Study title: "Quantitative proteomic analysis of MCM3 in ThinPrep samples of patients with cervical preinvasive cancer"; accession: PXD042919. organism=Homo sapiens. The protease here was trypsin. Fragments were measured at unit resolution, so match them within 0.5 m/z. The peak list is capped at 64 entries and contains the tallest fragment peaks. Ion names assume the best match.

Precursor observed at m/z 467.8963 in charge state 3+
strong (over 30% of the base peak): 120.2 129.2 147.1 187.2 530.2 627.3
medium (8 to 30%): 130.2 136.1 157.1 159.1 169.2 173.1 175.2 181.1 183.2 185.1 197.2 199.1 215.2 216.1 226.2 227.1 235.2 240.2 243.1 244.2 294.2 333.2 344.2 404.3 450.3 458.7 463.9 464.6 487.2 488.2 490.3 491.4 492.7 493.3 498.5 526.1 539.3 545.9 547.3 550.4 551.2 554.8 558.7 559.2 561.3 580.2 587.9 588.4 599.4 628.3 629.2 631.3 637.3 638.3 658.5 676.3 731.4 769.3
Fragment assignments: none
Peptide matches: unidentified